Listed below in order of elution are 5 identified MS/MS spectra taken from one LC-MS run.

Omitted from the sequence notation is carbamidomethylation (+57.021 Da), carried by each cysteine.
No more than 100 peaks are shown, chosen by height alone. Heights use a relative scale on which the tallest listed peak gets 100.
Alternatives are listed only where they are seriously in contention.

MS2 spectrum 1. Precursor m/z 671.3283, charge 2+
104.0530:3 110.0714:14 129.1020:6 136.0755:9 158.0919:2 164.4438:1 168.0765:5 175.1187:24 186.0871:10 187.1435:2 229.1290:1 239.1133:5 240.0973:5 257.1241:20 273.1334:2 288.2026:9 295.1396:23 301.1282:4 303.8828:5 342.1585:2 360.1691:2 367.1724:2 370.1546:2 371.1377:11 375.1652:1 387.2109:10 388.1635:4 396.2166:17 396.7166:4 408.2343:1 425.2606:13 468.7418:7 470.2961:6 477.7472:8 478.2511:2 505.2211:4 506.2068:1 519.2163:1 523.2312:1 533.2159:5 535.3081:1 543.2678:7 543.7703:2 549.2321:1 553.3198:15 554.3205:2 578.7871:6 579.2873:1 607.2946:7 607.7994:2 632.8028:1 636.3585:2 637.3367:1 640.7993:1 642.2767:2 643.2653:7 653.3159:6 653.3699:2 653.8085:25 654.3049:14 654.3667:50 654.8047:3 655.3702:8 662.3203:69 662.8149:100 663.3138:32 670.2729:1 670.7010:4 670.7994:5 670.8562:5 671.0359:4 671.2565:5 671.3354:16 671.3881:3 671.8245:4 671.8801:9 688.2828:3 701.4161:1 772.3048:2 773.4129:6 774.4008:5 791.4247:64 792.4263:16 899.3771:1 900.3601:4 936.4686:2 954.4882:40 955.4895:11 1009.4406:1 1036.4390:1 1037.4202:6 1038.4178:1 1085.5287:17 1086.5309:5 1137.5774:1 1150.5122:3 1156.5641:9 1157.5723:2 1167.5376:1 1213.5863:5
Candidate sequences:
#1 QGAMYHTQHLR (0.99)
Assigned peaks: 175.1187 (y1 +R) | 288.2026 (y2 +L) | 425.2606 (y3 +H) | 553.3198 (y4 +Q) | 654.3667 (y5 +T) | 791.4247 (y6 +H) | 396.2166 (y6++) | 954.4882 (y7 +Y) | 477.7472 (y7++) | 1085.5287 (y8 +M) | 543.2678 (y8++) | 1156.5641 (y9 +A) | 578.7871 (y9++) | 1213.5863 (y10 +G) | 607.2946 (y10++) | 186.0871 (b2 +QG) | 257.1241 (b3 +A) | 388.1635 (b4 +M) | 688.2828 (b6 +YH) | 1167.5376 (b10) | 408.2343 (y3-NH3) | 535.3081 (y4-H2O) | 636.3585 (y5-H2O) | 637.3367 (y5-NH3) | 773.4129 (y6-H2O) | 774.4008 (y6-NH3) | 387.2109 (y6-H2O++) | 468.7418 (y7-H2O++) | 168.0765 (b2-H2O) | 239.1133 (b3-H2O) | 240.0973 (b3-NH3) | 370.1546 (b4-H2O) | 371.1377 (b4-NH3) | 533.2159 (b5-H2O) | 772.3048 (b7-NH3) | 899.3771 (b8-H2O) | 900.3601 (b8-NH3) | 1036.4390 (b9-H2O) | 1037.4202 (b9-NH3) | 519.2163 (b9-NH3++) | 1150.5122 (b10-NH3) | 158.0919 (a2) | 229.1290 (a3) | 360.1691 (a4) | 662.3203 (prec-H2O++) | 662.8149 (prec-NH3++) | 273.1334 (YH-CO internal) | 301.1282 (YH internal) | 367.1724 (HTQ internal) | 104.0530 (imm M) | 110.0714 (imm H) | 136.0755 (imm Y) | 396.7166 (y6++ 13C) | 478.2511 (y7++ 13C) | 543.7703 (y8++ 13C) | 554.3205 (y4 13C) | 579.2873 (y9++ 13C) | 607.7994 (y10++ 13C) | 655.3702 (y5 13C) | 663.3138 (prec-NH3++ 13C) | 792.4263 (y6 13C) | 955.4895 (y7 13C) | 1038.4178 (b9-NH3 13C) | 1086.5309 (y8 13C) | 1157.5723 (y9 13C)

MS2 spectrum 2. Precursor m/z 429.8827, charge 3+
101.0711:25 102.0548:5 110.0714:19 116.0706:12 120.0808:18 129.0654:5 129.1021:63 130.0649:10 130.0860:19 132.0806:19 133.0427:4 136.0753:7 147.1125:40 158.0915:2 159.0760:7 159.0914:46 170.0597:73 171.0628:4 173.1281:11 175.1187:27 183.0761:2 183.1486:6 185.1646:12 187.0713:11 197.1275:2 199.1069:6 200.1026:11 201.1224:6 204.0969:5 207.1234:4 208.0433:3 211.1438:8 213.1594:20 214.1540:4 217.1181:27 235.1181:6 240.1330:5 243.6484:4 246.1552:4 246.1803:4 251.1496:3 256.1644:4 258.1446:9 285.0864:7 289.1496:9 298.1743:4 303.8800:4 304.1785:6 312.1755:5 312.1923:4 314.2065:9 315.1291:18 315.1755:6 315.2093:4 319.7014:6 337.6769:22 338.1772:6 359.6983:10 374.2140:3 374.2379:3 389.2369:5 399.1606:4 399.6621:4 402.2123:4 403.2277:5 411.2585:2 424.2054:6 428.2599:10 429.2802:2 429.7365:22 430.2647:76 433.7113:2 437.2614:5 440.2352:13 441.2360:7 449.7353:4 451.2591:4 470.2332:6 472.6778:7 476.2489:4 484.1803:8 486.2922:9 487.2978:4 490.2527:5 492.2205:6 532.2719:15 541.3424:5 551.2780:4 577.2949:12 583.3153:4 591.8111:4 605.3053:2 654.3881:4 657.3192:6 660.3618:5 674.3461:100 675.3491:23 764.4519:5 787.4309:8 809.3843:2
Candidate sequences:
#1 WDAQIPHQHR (0.99)
Assigned peaks: 175.1187 (y1 +R) | 312.1755 (y2 +H) | 440.2352 (y3 +Q) | 577.2949 (y4 +H) | 289.1496 (y4++) | 674.3461 (y5 +P) | 337.6769 (y5++) | 787.4309 (y6 +I) | 551.2780 (y9++ +DAQ) | 158.0915 (y1-NH3) | 657.3192 (y5-NH3) | 449.7353 (y7-NH3++) | 484.1803 (b4-NH3) | 424.2054 (prec-NH3+++) | 315.1291 (DAQ internal) | 101.0711 (imm Q) | 110.0714 (imm H) | 159.0914 (imm W) | 338.1772 (y5++ 13C) | 441.2360 (y3 13C) | 675.3491 (y5 13C)
Further peaks fit a co-eluting peptide: RPSEIVIGQCK [z=3] - 147.1125 (y1) | 470.2332 (b4) | 492.2205 (y4) | 583.3153 (b5) | 605.3053 (y5)

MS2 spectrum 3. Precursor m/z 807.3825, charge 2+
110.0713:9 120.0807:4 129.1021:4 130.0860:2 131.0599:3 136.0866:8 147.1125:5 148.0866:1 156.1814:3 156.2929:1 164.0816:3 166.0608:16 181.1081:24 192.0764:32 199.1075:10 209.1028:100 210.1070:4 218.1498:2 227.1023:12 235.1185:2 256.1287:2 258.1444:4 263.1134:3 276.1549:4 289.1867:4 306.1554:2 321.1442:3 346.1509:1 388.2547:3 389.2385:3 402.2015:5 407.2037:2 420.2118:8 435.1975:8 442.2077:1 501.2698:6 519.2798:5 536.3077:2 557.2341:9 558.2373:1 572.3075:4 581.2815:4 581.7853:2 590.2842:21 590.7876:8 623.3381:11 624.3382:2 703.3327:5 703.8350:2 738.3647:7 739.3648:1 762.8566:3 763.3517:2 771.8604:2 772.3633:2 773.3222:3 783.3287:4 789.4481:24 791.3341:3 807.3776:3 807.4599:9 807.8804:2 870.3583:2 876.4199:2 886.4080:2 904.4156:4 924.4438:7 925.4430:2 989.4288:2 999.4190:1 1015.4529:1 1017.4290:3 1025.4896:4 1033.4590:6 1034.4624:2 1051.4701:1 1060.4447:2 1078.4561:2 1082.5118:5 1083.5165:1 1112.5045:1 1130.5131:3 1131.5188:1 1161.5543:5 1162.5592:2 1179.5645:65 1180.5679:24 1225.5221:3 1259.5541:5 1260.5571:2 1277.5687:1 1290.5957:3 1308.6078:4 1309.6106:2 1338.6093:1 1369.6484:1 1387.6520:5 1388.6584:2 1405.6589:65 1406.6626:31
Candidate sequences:
#1 AHPEPGTWDSFLEK (0.99)
Assigned peaks: 147.1125 (y1 +K) | 276.1549 (y2 +E) | 389.2385 (y3 +L) | 536.3077 (y4 +F) | 623.3381 (y5 +S) | 738.3647 (y6 +D) | 924.4438 (y7 +W) | 1025.4896 (y8 +T) | 1082.5118 (y9 +G) | 1179.5645 (y10 +P) | 590.2842 (y10++) | 1308.6078 (y11 +E) | 1405.6589 (y12 +P) | 703.3327 (y12++) | 771.8604 (y13++ +H) | 209.1028 (b2 +AH) | 306.1554 (b3 +P) | 435.1975 (b4 +E) | 1078.4561 (b10) | 1225.5221 (b11 +F) | 1338.6093 (b12 +L) | 129.1021 (y1-H2O) | 130.0860 (y1-NH3) | 258.1444 (y2-H2O) | 519.2798 (y4-NH3) | 1161.5543 (y10-H2O) | 581.2815 (y10-H2O++) | 1290.5957 (y11-H2O) | 1387.6520 (y12-H2O) | 762.8566 (y13-H2O++) | 1060.4447 (b10-H2O) | 181.1081 (a2) | 407.2037 (a4) | 807.3776 (prec++) | 199.1075 (PE-CO internal) | 227.1023 (PE internal) | 235.1185 (HP internal) | 256.1287 (PGT internal) | 442.2077 (PGTW internal) | 557.2341 (PGTWD internal) | 110.0713 (imm H) | 120.0807 (imm F) | 210.1070 (b2 13C) | 558.2373 (PGTWD internal 13C) | 581.7853 (y10-H2O++ 13C) | 590.7876 (y10++ 13C) | 624.3382 (y5 13C) | 703.8350 (y12++ 13C) | 739.3648 (y6 13C) | 763.3517 (y13-H2O++ 13C) | 772.3633 (y13++ 13C) | 807.8804 (prec++ 13C) | 925.4430 (y7 13C) | 1083.5165 (y9 13C) | 1162.5592 (y10-H2O 13C) | 1180.5679 (y10 13C) | 1309.6106 (y11 13C) | 1388.6584 (y12-H2O 13C) | 1406.6626 (y12 13C)

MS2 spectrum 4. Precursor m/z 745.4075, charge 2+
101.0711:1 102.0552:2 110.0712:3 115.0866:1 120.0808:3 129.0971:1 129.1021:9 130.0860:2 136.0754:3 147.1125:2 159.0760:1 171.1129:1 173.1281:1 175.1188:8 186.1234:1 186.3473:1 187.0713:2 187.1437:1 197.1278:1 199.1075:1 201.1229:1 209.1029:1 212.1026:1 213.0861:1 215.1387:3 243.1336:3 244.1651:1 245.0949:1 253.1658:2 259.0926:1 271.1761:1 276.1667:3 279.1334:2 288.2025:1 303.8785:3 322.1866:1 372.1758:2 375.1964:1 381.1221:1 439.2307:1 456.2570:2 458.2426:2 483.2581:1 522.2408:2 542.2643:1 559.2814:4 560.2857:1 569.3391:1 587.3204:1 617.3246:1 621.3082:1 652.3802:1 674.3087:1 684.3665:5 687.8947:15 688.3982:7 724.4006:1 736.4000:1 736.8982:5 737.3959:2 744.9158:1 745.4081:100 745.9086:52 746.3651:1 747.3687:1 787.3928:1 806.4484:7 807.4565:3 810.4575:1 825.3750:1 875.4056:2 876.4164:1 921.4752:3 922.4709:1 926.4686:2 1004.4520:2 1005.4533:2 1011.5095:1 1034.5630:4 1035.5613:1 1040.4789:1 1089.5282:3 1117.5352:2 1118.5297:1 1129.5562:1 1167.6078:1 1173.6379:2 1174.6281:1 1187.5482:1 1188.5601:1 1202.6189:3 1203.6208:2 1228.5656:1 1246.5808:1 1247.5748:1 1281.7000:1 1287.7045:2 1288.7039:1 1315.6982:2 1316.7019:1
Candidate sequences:
#1 DAIRIDGGQYILR (0.99)
Assigned peaks: 175.1188 (y1 +R) | 288.2025 (y2 +L) | 806.4484 (y7) | 921.4752 (y8 +D) | 1034.5630 (y9 +I) | 652.3802 (y11++ +IR) | 687.8947 (y12++ +A) | 187.0713 (b2 +DA) | 456.2570 (b4 +IR) | 569.3391 (b5 +I) | 684.3665 (b6 +D) | 926.4686 (b9 +GGQ) | 1089.5282 (b10 +Y) | 1202.6189 (b11 +I) | 1315.6982 (b12 +L) | 271.1761 (y2-NH3) | 1173.6379 (y10-NH3) | 587.3204 (y10-NH3++) | 439.2307 (b4-NH3) | 159.0760 (a2) | 1287.7045 (a12) | 736.4000 (prec-H2O++) | 736.8982 (prec-NH3++) | 745.4081 (prec++) | 101.0711 (imm Q) | 136.0754 (imm Y) | 688.3982 (y12++ 13C) | 737.3959 (prec-NH3++ 13C) | 745.9086 (prec++ 13C) | 807.4565 (y7 13C) | 922.4709 (y8 13C) | 1035.5613 (y9 13C) | 1203.6208 (b11 13C) | 1288.7039 (a12 13C) | 1316.7019 (b12 13C)

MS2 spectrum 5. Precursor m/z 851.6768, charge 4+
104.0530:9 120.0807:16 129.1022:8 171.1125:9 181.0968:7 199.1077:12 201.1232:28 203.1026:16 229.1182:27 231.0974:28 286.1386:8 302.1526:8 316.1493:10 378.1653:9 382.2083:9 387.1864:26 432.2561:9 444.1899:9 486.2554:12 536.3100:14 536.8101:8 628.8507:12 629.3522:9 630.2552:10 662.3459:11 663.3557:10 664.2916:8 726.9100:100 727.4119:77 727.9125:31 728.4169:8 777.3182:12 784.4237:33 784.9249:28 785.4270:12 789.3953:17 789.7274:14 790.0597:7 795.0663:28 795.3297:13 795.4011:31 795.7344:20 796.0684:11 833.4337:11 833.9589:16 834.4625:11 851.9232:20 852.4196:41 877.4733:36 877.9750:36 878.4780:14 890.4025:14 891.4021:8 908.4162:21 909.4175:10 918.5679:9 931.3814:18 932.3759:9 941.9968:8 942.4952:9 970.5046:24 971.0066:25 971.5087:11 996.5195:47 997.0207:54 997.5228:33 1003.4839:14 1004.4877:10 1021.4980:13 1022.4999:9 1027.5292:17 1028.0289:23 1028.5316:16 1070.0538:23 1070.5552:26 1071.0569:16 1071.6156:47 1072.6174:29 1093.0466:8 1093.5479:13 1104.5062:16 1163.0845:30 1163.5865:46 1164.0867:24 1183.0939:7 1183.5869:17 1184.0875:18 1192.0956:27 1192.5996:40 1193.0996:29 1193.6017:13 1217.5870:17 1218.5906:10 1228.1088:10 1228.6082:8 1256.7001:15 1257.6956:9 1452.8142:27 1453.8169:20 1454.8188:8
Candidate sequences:
#1 TEFTQGMILPTMNGESVDPVGQPALKTEERK (0.99)
Assigned peaks: 432.2561 (y3 +ERK) | 662.3459 (y5 +TE) | 1071.6156 (y9) | 536.3100 (y9++) | 1256.7001 (y11 +GQ) | 628.8507 (y11++) | 1452.8142 (y13 +PV) | 726.9100 (y13++) | 784.4237 (y14++ +D) | 833.9589 (y15++ +V) | 877.4733 (y16++ +S) | 941.9968 (y17++ +E) | 970.5046 (y18++ +G) | 1027.5292 (y19++ +N) | 1093.0466 (y20++ +M) | 1192.0956 (y22++ +PT) | 795.0663 (y22+++) | 231.0974 (b2 +TE) | 378.1653 (b3 +F) | 664.2916 (b6 +TQG) | 795.3297 (b7 +M) | 908.4162 (b8 +I) | 1021.4980 (b9 +L) | 129.1022 (y1-H2O) | 1183.0939 (y22-H2O++) | 1183.5869 (y22-NH3++) | 777.3182 (b7-H2O) | 890.4025 (b8-H2O) | 1003.4839 (b9-H2O) | 203.1026 (a2) | 171.1125 (PT-CO internal) | 181.0968 (PT-H2O internal) | 199.1077 (PT internal) | 302.1526 (GMI internal) | 316.1493 (ESV internal) | 382.2083 (PVGQ internal) | 444.1899 (PTMN internal) | 630.2552 (PTMNGE internal) | 104.0530 (imm M) | 120.0807 (imm F) | 536.8101 (y9++ 13C) | 629.3522 (y11++ 13C) | 727.4119 (y13++ 13C) | 727.9125 (y13++ 13C2) | 728.4169 (y13++ 13C3) | 784.9249 (y14++ 13C) | 785.4270 (y14++ 13C2) | 795.4011 (y22+++ 13C) | 795.7344 (y22+++ 13C2) | 796.0684 (y22+++ 13C3) | 834.4625 (y15++ 13C) | 877.9750 (y16++ 13C) | 878.4780 (y16++ 13C2) | 891.4021 (b8-H2O 13C) | 909.4175 (b8 13C) | 942.4952 (y17++ 13C) | 971.0066 (y18++ 13C) | 971.5087 (y18++ 13C2) | 1004.4877 (b9-H2O 13C) | 1022.4999 (b9 13C) | 1028.0289 (y19++ 13C) | 1028.5316 (y19++ 13C2) | 1072.6174 (y9 13C) | 1093.5479 (y20++ 13C) | 1184.0875 (y22-NH3++ 13C) | 1192.5996 (y22++ 13C) | 1193.0996 (y22++ 13C2) | 1193.6017 (y22++ 13C3) | 1257.6956 (y11 13C) | 1453.8169 (y13 13C) | 1454.8188 (y13 13C2)

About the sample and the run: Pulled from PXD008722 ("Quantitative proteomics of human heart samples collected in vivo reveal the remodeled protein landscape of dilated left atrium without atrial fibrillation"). The sample was taken from Homo sapiens. The sample: material: right atrium biopsy; clinical group: mitral valve regurgitation; fraction: 8. Protease used: trypsin. Acquisition: HCD on Q Exactive.